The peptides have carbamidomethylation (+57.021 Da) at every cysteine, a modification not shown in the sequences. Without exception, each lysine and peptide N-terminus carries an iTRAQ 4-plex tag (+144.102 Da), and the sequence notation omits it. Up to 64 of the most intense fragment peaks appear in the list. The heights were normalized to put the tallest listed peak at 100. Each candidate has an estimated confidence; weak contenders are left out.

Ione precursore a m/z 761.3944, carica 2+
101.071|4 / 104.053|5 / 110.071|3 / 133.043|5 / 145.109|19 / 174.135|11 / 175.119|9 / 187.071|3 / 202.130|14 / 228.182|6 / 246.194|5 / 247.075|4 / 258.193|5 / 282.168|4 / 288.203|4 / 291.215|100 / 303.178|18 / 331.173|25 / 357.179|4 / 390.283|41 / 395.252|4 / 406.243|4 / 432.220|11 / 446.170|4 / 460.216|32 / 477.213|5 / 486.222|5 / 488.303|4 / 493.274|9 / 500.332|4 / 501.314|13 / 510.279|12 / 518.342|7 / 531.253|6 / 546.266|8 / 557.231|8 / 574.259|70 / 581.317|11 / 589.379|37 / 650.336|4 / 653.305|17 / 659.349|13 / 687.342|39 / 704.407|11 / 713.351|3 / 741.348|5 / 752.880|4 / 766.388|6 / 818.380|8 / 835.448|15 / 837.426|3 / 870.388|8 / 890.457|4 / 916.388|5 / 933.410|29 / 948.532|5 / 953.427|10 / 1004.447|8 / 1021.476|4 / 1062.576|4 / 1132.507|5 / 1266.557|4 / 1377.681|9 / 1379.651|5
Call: GEENLMDAQVK
Probability: 0.99
Modified residues: only the fixed ones
Molecular formula: C58[13C]6H108N16[15N]2O22S
Calculated mass: 1520.7748 Da
Mass error: -0.4 ppm
Intensity explained: 77%
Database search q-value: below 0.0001
Assigned peaks:
  291.22 y1
  390.28 y2
  518.34 y3
  589.38 y4
  704.41 y5
  835.45 y6
  948.53 y7
  1062.58 y8
  202.13 b1
  331.17 b2
  460.22 b3
  574.26 b4
  687.34 b5
  818.38 b6
  933.41 b7
  1004.45 b8
  1132.51 b9
  500.33 y3-H2O
  501.31 y3-NH3
  557.23 b4-NH3
  916.39 b7-NH3
  174.14 a1
  303.18 a2
  432.22 a3
  546.27 a4
  659.35 a5
  752.88 p-NH3 2+
  187.07 internal DA
  247.08 internal MD
  357.18 internal ENL
  446.17 internal MDAQ
  486.22 internal EENL
  101.07 Imm-Q
  104.05 Imm-M
  145.11 intact tag

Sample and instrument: The origin of the sample is Mus musculus. Sample details: material: sperm; itraq mix: Cmtm4 knockout and wild type. Digested with trypsin. Mass spectrometer: Q Exactive.